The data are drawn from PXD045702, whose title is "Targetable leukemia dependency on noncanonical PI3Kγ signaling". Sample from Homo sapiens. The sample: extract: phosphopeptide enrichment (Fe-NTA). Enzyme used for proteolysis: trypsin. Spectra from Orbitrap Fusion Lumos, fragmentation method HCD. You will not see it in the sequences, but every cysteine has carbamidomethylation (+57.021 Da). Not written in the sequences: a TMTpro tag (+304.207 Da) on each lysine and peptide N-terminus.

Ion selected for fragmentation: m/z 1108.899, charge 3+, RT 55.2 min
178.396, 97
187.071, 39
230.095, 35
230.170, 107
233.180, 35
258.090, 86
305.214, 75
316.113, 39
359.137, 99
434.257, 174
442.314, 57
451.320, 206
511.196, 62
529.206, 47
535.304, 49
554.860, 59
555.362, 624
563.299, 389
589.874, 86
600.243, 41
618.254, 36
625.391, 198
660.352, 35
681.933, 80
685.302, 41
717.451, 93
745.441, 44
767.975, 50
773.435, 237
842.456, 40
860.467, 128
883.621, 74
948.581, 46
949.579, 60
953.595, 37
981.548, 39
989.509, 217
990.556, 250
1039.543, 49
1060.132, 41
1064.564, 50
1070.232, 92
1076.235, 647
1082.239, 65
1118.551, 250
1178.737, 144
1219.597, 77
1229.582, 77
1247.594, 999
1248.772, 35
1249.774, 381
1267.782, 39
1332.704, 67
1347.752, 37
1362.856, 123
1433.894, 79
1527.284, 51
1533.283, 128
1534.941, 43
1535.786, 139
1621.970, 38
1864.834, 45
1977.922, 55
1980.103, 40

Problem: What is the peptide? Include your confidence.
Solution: EEPLSEEEPCTSTAIAS[Phospho]PEKK [0.99]

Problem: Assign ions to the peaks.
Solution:
m/z 230.095: PC-CO internal
m/z 258.090: PC internal
m/z 305.214: tag ion
m/z 359.137: PCT internal
m/z 434.257: b1
m/z 442.314: y2^2+
m/z 451.320: y1
m/z 535.304: a2
m/z 555.362: y4^2+
m/z 563.299: b2
m/z 589.874: y5-H3PO4^2+
m/z 618.254: PCTSTA internal
m/z 625.391: y6-H3PO4^2+
m/z 660.352: b3
m/z 681.933: y7-H3PO4^2+
m/z 685.302: PLSEEE internal
m/z 717.451: y8-H3PO4^2+
m/z 745.441: a4
m/z 767.975: y9-H3PO4^2+
m/z 773.435: b4
m/z 842.456: b5-H2O
m/z 860.467: b5
m/z 883.621: y2
m/z 989.509: b6
m/z 990.556: y13-H3PO4^2+
m/z 1039.543: y13^2+
m/z 1076.235: p-H3PO4^3+
m/z 1118.551: b7
m/z 1178.737: y5-H3PO4
m/z 1219.597: a8
m/z 1229.582: b8-H2O
m/z 1247.594: b8
m/z 1249.774: y6-H3PO4
m/z 1332.704: y19-H3PO4^2+
m/z 1347.752: y6
m/z 1362.856: y7-H3PO4
m/z 1433.894: y8-H3PO4
m/z 1534.941: y9-H3PO4
m/z 1621.970: y10-H3PO4
m/z 1864.834: b14
m/z 1977.922: b15
m/z 1980.103: y13-H3PO4

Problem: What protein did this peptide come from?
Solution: Nucleolar protein 58 (NOP58, Q9Y2X3), residues 498 to 518.

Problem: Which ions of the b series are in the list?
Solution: b1, b2, b3, b4, b5, b6, b7, b8, b14 and b15.